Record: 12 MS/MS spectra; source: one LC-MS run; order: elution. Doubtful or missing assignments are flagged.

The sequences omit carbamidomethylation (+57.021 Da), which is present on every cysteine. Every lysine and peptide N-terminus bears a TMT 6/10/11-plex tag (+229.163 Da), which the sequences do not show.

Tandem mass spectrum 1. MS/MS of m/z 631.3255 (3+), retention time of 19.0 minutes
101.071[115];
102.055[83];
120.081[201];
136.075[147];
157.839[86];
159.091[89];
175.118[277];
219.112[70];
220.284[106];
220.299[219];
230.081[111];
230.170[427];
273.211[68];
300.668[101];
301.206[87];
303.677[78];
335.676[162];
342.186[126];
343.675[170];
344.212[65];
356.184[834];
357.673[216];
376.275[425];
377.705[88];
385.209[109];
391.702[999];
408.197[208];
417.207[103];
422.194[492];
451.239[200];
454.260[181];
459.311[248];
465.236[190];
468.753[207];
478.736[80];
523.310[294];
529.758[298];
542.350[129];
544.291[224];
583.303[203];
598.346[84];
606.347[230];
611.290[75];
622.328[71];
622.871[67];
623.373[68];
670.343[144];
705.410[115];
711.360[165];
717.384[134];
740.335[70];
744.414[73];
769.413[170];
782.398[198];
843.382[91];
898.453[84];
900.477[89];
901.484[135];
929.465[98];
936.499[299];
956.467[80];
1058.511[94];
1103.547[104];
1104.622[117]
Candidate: unidentified
Observed mass: 1890.955 Da

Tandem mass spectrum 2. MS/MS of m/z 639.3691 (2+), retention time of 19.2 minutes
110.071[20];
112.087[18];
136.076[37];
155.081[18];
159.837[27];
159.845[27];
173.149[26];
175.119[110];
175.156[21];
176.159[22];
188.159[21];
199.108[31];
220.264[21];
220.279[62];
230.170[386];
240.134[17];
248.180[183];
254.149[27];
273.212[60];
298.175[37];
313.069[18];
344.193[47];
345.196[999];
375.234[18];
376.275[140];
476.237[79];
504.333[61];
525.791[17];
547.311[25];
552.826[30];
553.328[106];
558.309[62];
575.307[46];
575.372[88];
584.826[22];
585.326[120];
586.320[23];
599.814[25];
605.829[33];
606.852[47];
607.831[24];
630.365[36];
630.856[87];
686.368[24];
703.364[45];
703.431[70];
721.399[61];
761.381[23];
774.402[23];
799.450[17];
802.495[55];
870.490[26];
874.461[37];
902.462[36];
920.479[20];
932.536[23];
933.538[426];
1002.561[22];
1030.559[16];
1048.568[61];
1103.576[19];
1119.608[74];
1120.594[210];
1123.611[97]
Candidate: N(+0.98)MVQAQK [confident]
Observed mass: 1276.724 Da
Annotated peaks: y1 (376.275); y2 (504.333); y3 (575.372); y4 (703.431); y5 (802.495); y6 (933.538); b1 (345.196); b2 (476.237); b3 (575.307); b4 (703.364); b5 (774.402); b6 (902.462); a3 (547.311); a6 (874.461); prec-H2O 2+ (630.365); prec-NH3 2+ (630.856); whole tag (230.170)

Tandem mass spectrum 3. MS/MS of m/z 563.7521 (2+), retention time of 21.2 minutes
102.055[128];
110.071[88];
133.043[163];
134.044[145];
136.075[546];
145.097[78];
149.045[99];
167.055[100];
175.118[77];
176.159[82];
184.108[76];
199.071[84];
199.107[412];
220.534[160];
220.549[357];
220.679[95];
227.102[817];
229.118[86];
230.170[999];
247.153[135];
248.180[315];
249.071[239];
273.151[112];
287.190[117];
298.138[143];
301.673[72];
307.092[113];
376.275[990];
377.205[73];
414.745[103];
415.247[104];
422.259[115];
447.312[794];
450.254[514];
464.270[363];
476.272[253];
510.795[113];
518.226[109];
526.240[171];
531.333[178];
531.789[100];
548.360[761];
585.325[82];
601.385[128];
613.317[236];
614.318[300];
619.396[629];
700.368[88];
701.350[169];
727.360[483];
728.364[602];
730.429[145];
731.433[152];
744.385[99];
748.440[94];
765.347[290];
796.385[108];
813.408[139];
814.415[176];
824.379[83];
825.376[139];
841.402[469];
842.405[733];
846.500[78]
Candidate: M(+15.99)VCELDD [leaning]
Observed mass: 1125.490 Da
Annotated peaks: y1 (134.044); y2 (249.071); b1 (377.205); b2 (476.272); b4 (765.347); b4-CH4SO (701.350); E immonium (102.055); C(cam) immonium (133.043); whole tag (230.170)

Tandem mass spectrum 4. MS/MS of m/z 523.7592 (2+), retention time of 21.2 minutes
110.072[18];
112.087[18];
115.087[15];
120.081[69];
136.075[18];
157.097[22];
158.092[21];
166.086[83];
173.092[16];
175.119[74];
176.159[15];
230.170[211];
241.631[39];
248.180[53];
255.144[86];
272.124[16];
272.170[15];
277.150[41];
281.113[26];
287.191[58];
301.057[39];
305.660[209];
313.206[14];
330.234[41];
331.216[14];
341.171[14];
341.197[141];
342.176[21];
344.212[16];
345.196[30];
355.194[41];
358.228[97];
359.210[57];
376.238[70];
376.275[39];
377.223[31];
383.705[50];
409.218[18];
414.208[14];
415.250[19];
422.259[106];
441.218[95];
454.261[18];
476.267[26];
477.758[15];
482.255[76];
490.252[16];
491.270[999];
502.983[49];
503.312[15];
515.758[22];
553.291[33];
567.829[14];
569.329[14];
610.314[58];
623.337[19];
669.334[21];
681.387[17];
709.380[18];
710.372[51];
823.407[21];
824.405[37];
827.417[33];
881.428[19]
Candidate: DHAGVGDF [confident]
Observed mass: 1045.504 Da
Specificity: one end was not made by the enzyme
Annotated peaks: y1 (166.086); y2 (281.113); b1 (345.196); b2 (482.255); b3 (553.291); b4 (610.314); b4 2+ (305.660); b5 (709.380); b5 2+ (355.194); b6 2+ (383.705); b7 (881.428); b7 2+ (441.218); a2 (454.261); a5 (681.387); int(VGD) (272.124); H immonium (110.072); F immonium (120.081); whole tag (230.170)

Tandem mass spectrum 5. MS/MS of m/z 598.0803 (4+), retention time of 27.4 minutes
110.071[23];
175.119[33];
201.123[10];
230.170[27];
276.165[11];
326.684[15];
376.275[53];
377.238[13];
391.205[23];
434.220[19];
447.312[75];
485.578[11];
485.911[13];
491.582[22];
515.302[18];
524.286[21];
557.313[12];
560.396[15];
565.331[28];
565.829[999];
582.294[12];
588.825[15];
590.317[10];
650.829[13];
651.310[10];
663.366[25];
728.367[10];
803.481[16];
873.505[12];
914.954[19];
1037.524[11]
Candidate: AVDHEVEGPHATIGADLAK picked at isotope +1 [confident]
Observed mass: 2388.292 Da (M+1 peak)
Annotated peaks: y1 (376.275); y2 (447.312); y3 (560.396); y6 (803.481); b3 (515.302); b4 2+ (326.684); b5 2+ (391.205); b9 2+ (582.294); b10 2+ (650.829); b10 3+ (434.220); b12 3+ (491.582); b16 2+ (914.954); H immonium (110.071); whole tag (230.170)

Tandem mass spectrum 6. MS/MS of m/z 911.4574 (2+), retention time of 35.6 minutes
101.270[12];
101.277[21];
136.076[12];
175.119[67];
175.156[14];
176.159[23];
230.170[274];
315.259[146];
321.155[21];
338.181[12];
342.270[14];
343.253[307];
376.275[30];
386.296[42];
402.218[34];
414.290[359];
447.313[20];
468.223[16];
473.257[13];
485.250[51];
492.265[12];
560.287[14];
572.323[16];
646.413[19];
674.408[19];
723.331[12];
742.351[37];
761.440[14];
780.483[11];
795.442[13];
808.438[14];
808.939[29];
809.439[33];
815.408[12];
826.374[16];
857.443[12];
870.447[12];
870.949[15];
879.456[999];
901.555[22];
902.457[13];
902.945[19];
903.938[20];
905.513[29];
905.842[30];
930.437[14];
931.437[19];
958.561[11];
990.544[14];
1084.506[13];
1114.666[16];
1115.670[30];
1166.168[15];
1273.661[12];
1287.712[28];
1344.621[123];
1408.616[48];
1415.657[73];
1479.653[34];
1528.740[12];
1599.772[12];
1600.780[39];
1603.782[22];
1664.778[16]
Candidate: IAPYSGATM(+15.99)AEFYR [confident]
Observed mass: 1820.900 Da
Specificity: one end was not made by the enzyme
Annotated peaks: y1 (175.119); y2 (338.181); y3 (485.250); y12 (1408.616); y13 (1479.653); b1 (343.253); b2 (414.290); b4 (674.408); b5 (761.440); b8 (990.544); y2-NH3 (321.155); y3-NH3 (468.223); y10-CH4SO (1084.506); y12-CH4SO (1344.621); y13-CH4SO (1415.657); b11-CH4SO (1273.661); a1 (315.259); a2 (386.296); a4 (646.413); prec-CH4SO 2+ (879.456); prec-H2O 2+ (902.457); prec-NH3 2+ (902.945); Y immonium (136.076); whole tag (230.170)

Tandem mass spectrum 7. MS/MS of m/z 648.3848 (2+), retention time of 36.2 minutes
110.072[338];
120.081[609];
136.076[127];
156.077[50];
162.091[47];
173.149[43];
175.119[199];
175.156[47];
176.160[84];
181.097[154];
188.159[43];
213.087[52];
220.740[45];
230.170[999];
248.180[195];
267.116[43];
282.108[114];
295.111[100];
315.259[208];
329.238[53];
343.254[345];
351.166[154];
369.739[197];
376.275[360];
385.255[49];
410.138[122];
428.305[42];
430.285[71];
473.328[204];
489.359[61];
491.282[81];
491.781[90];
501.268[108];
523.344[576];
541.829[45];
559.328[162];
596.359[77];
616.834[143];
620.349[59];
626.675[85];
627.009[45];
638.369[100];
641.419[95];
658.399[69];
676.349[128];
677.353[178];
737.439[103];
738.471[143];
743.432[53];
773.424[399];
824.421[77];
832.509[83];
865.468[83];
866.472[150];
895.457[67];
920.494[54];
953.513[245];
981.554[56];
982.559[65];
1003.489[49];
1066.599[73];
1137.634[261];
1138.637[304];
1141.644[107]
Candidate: ISEVN(+0.98)FK [confident]
Observed mass: 1294.755 Da
Annotated peaks: y1 (376.275); y2 (523.344); y3 (638.369); y4 (737.439); y6 (953.513); b1 (343.254); b2 (430.285); b3 (559.328); b4 (658.399); b5 (773.424); b6 (920.494); a1 (315.259); F immonium (120.081); whole tag (230.170)

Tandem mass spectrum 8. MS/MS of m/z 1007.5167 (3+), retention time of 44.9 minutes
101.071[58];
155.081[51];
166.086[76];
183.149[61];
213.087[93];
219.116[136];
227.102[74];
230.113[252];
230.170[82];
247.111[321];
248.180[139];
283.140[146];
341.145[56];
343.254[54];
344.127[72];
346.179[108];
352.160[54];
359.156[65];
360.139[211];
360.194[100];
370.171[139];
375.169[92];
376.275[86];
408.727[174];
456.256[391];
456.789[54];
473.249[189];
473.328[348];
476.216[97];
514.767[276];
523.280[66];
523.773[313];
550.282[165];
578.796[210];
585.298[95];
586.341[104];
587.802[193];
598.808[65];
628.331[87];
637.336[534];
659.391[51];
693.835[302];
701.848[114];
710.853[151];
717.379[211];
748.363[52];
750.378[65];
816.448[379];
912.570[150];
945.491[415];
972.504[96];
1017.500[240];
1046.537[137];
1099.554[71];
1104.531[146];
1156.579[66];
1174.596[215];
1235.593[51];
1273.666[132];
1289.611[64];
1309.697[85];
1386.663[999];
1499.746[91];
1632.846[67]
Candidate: IAGDMVETQVM(+15.99)VLPGQSPATYEPSPR picked at isotope +2 [confident]
Observed mass: 3019.528 Da (M+2 peak)
Annotated peaks: y4 (456.256); y5 (585.298); y6 (748.363); y9 (1017.500); y10 (1104.531); y12 (1289.611); y13 (1386.663); y13 2+ (693.835); y14 (1499.746); y14 2+ (750.378); b1 (343.254); b4 (586.341); b5 (717.379); b6 (816.448); b7 (945.491); b8 (1046.537); b9 (1174.596); b10 (1273.666); b13 (1632.846); b9-H2O (1156.579); int(PG) (155.081); int(VM(+15.99)-CO) (219.116); int(EP) (227.102); int(TQ) (230.113); int(VM(+15.99)) (247.111); int(PGQ) (283.140); int(ETQ-H2O) (341.145); int(VM(+15.99)V) (346.179); int(ETQ) (359.156); int(M(+15.99)VL) (360.194); int(PGQS) (370.171); int(QVM(+15.99)) (375.169); int(TQVM(+15.99)) (476.216); Q immonium (101.071); whole tag (230.170)

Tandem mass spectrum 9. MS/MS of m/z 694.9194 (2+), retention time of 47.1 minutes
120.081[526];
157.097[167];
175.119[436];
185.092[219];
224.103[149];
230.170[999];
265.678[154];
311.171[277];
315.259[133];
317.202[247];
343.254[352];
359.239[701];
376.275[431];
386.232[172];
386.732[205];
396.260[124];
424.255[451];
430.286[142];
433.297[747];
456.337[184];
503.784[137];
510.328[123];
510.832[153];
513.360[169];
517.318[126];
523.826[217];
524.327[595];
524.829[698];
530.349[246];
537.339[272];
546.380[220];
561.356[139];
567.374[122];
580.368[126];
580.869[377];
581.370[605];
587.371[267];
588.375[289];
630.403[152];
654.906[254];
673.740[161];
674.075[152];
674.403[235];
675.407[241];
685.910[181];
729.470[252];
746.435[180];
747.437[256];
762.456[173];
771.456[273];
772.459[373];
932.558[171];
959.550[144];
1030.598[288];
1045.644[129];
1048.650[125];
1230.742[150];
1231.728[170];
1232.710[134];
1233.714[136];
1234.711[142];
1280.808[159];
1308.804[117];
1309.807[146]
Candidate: SISLVVSDLAR [confident]
Observed mass: 1387.824 Da
Specificity: one end was not made by the enzyme
Annotated peaks: y1 (175.119); y3 (359.239); y9 (959.550); b1 (317.202); b2 (430.286); b3 (517.318); b4 (630.403); b5 (729.470); b8 (1030.598); prec-H2O 2+ (685.910); whole tag (230.170)

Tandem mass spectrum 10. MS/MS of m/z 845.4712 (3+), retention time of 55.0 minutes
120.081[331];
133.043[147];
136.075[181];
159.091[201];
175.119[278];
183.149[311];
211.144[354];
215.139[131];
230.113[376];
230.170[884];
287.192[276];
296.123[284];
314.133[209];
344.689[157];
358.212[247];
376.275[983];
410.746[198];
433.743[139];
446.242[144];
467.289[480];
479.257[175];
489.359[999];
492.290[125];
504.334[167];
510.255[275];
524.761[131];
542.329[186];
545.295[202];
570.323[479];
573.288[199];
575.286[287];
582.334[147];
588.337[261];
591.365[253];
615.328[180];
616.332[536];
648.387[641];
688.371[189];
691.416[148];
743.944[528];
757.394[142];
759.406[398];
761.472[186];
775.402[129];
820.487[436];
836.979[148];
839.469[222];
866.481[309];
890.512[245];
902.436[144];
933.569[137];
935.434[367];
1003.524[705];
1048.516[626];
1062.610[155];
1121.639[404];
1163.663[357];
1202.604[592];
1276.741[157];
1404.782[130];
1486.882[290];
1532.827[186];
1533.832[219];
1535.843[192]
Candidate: TLAEDPFPSELTIELGSQK picked at isotope +1 [confident]
Observed mass: 2533.392 Da (M+1 peak)
Annotated peaks: y1 (376.275); y2 (504.334); y3 (591.365); y4 (648.387); y5 (761.472); y6 (890.512); y13 2+ (839.469); b5 (759.406); b7 (1003.524); int(PSE-H2O) (296.123); int(PSE) (314.133); F immonium (120.081); whole tag (230.170)

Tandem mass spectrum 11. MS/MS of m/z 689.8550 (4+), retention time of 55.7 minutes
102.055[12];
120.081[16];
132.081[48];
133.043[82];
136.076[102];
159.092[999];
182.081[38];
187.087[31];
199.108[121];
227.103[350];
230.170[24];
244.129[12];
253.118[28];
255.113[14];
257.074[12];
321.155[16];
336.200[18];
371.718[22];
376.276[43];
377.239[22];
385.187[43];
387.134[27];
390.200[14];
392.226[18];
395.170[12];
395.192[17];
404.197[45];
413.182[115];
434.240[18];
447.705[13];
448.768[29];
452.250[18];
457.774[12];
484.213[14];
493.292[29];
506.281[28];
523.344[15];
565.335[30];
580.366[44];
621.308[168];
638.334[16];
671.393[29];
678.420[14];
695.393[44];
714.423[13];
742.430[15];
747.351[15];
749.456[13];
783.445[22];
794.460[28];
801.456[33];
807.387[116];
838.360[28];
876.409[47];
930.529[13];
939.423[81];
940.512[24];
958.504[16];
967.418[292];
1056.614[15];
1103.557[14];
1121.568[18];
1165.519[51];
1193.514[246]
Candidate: EILESIAALN(+0.98)DCSCGVVDGFK [leaning]; or EILESIAALNDCSCGVVDGFK picked at isotope +1 [doubtful]
The 1 Da shift has two readings: isotope or deamidation.
Observed mass: 2755.391 Da
Annotated peaks, taking the likeliest candidate: y1 (376.276); y2 (523.344); y3 (580.366); y4 (695.393); y5 (794.460); b4 (714.423); b5 (801.456); b8 (1056.614); b5-H2O (783.445); E immonium (102.055); F immonium (120.081); C(cam) immonium (133.043); whole tag (230.170)

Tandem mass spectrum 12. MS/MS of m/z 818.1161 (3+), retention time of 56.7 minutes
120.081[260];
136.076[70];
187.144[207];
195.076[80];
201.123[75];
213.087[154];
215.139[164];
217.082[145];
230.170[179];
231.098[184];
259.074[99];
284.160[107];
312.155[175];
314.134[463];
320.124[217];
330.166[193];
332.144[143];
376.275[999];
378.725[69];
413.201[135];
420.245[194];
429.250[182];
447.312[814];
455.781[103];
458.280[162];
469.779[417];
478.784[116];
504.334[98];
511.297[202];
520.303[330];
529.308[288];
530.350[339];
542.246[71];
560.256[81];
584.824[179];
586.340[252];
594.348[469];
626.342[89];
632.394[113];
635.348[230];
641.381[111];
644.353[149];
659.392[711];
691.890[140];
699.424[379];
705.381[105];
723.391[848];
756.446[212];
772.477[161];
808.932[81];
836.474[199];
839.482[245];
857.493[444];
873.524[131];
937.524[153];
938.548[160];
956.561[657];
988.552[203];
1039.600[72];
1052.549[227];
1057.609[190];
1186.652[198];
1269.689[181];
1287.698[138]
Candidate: LN(+0.98)QIGTVTETLDTIEM(+15.99)AK [confident]
Observed mass: 2451.326 Da
Annotated peaks: y1 (376.275); y2 (447.312); y3 (594.348); y4 (723.391); y5 (836.474); y6 (937.524); y7 (1052.549); b2 (458.280); b3 (586.340); b4 (699.424); b5 (756.446); b6 (857.493); b7 (956.561); b8 (1057.609); b9 (1186.652); b10 (1287.698); y3-CH4SO (530.350); y4-CH4SO (659.392); y4-H2O (705.381); y5-CH4SO (772.477); y6-CH4SO (873.524); y7-CH4SO (988.552); b6-H2O (839.482); b7-H2O (938.548); b8-H2O (1039.600); b10-H2O (1269.689); int(TL-CO) (187.144); int(TV) (201.123); int(TE-H2O) (213.087); int(TL) (215.139); int(DT) (217.082); int(TE) (231.098); int(VTE-H2O) (312.155); int(TET-H2O) (314.134); int(VTE) (330.166); int(TET) (332.144); whole tag (230.170)

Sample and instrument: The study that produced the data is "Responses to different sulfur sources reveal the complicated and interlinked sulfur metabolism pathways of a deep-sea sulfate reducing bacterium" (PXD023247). Sample source (organism): Oceanidesulfovibrio marinus. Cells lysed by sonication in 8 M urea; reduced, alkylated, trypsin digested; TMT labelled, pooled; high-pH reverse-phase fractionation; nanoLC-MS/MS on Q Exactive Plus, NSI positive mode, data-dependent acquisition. The sample: run type: fraction series; strain: CS1; material: cells. Enzyme: trypsin. MS2 spectra: HCD, acquired on Q Exactive Plus.